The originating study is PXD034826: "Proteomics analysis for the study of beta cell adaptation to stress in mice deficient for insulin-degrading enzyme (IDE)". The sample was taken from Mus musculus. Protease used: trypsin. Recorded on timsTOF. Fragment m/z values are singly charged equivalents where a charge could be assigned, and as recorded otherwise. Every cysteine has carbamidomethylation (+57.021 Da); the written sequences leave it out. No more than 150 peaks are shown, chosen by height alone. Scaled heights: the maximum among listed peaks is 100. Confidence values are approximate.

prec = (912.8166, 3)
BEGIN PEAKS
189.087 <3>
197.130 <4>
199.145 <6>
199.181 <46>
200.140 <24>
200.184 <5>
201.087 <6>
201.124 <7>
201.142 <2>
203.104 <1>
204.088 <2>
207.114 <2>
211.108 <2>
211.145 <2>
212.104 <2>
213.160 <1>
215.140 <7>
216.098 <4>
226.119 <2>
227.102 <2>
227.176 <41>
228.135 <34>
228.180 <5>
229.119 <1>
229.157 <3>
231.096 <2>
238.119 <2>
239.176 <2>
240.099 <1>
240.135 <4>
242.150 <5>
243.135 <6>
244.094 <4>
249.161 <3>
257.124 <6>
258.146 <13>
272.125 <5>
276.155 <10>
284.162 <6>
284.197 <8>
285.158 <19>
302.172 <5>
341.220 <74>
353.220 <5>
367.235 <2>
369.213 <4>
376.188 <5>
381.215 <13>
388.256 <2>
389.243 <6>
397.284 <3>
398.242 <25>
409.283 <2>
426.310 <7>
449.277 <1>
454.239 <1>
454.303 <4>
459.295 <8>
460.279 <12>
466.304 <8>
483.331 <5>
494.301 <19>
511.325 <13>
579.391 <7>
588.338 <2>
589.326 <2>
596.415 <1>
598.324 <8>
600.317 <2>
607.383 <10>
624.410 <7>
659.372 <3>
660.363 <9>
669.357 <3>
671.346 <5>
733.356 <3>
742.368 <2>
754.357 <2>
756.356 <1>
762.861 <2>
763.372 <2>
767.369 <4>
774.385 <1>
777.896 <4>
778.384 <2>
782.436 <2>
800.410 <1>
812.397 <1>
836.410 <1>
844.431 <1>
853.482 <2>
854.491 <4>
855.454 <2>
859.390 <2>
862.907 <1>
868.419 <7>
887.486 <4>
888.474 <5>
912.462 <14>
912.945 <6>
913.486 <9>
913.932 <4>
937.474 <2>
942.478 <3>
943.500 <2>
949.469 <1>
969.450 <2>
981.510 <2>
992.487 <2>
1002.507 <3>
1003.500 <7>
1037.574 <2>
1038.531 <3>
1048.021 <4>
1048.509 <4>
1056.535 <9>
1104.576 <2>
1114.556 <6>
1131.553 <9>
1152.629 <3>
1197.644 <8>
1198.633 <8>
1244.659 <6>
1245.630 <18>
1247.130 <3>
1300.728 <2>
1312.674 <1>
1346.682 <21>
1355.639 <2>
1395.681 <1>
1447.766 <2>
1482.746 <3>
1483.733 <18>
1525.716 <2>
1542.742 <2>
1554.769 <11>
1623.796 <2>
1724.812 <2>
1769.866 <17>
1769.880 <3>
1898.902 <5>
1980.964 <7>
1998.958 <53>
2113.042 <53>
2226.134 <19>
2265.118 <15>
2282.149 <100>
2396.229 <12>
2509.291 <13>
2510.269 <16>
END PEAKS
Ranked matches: {"LLNLGLITESQAHTLEDEVAEALQ(deam)K": 0.99}
Modifications: deamidation on Q24
Chemical formula: C119H198N30O43
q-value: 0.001
From protein: Secretogranin-3 (Scg3, P47867)
Location: 178-202
Neutral mass: 2735.428 Da
Order not shown by the fragments: I7-T8, S10-Q11, L15-E16, E18-V19, Q24-K25
Explained peaks: IT-H2O internal 197.130, a2 199.181, LN-CO internal 200.140, a2 13C 200.184, AE internal 201.087, EV-CO internal 201.124, TE-CO internal 203.104, EV-H2O internal 211.108, IT internal 215.140, SQ internal 216.098, b2 227.176, LN internal 228.135, b2 13C 228.180, EV internal 229.119, TE internal 231.096, LE internal 243.135, y2-H2O 258.146, AEA internal 272.125, y2 276.155, LGL internal 284.197, NLG internal 285.158, b3 341.220, y3 389.243, LGLI internal 397.284, LNLG internal 398.242, a4 426.310, b4 454.303, y4 460.279, a5 483.331, b5-NH3 494.301, b5 511.325, y5 589.326, a6 596.415, b6-NH3 607.383, b6 624.410, y6 660.363, y13-H2O²⁺ 733.356, y13²⁺ 742.368, y14²⁺ 777.896, y8 888.474, y9 1003.500, y19-H2O²⁺ 1048.021, y19-NH3²⁺ 1048.509, y20-H2O²⁺ 1104.576, y22²⁺ 1198.633, y11 1245.630, y23-NH3²⁺ 1247.130, y12 1346.682, y13 1483.733, y14 1554.769, y16 1769.866, y17 1898.902, y19 2113.042, y20 2226.134, y21-H2O 2265.118, y22 2396.229